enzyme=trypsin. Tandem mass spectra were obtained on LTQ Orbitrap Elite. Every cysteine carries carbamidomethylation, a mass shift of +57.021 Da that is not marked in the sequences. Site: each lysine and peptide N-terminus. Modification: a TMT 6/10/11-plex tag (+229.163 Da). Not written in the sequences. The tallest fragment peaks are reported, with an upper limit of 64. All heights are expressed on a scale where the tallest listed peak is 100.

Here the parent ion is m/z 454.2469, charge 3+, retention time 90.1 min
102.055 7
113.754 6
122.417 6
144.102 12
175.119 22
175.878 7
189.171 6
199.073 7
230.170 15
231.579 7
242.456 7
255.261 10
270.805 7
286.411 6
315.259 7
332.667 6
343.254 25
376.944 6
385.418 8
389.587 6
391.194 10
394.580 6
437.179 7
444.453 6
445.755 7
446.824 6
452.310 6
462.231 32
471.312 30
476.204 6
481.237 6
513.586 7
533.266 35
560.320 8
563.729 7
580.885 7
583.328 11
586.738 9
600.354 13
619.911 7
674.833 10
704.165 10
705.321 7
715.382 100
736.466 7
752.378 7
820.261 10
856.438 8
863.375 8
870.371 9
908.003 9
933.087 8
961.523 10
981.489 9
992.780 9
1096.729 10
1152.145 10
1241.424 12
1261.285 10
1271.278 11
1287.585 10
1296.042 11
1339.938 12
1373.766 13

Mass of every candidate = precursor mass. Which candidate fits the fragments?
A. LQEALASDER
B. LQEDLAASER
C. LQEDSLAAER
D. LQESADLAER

B (LQEDLAASER). Looking at matched b and y ions, we get 4 for A, 8 for B, 5 for C and 4 for D.

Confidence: near certain
Identified fragments:
immonium E: 102.055
y1: 175.119
tag ion: 230.170
a1: 315.259
b1: 343.254
y3: 391.194
y4: 462.231
b2: 471.312
y5: 533.266
b3-NH3: 583.328
b3: 600.354
b4: 715.382